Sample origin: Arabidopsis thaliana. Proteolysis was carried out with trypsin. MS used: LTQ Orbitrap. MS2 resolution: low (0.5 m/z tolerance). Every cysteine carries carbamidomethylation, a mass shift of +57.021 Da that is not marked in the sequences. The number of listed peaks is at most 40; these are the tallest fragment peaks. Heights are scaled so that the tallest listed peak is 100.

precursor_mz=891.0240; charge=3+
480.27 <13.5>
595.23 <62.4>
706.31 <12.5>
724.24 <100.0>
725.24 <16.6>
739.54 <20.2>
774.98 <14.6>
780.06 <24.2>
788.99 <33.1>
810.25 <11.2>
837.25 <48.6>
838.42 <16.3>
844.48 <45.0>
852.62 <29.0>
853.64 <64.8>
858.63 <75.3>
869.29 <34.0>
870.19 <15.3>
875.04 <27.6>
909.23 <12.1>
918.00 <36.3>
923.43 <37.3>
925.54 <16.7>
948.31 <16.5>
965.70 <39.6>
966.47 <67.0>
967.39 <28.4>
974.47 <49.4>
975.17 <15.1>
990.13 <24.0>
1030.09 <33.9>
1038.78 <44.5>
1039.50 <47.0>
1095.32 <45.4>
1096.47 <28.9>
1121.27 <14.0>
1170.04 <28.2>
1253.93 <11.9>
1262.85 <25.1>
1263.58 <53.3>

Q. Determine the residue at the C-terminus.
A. That is lysine (K).

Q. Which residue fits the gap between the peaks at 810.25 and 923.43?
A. Taking the difference yields 113.18, in agreement with leucine or isoleucine (L/I), residue mass 113.08.

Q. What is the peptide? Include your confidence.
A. DHQETQALDET[Phospho]DLEELEDM[Oxidation]GEK - 95%

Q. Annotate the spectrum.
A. 724.24 -> y6, 858.63 -> parent-H3PO4+++, 966.47 -> y8, 853.64 -> b14++, 595.23 -> y5, 974.47 -> b16++, 837.25 -> y7, 1095.32 -> y9, 844.48 -> b14-H2O++, 1038.78 -> b17++, 923.43 -> b8, 918.00 -> b15++, 869.29 -> b15-H3PO4++, 1030.09 -> b17-H2O++, 788.99 -> b13++, 967.39 -> y8 13C, 1170.04 -> b19++, 875.04 -> y14++, 1262.85 -> b21++, 780.06 -> b13-H2O++, 990.13 -> b17-H3PO4++, 739.54 -> b6 or b13-H3PO4++, 925.54 -> b16-H3PO4++, 725.24 -> y6 13C, 948.31 -> y8-H2O, 838.42 -> y7 13C, 1121.27 -> b19-H3PO4++, 480.27 -> y4, 706.31 -> y6-H2O, 1253.93 -> b21-H2O++, 810.25 -> b7

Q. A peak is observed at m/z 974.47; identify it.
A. The ion b16++ accounts for m/z 974.47: the first 16 residues (DHQETQALDETDLEEL), charge 2+.

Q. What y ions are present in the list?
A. y4, y5, y6, y7, y8, y9 and y14.

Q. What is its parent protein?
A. (thale cress) hypothetical protein (AT9943_LOCUS16861, A0A7G2F177), residues 352 to 373 (other genes whose proteins hold it: 3).

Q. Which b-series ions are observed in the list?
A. b7, b8, b13, b14, b15, b16, b17, b19 and b21.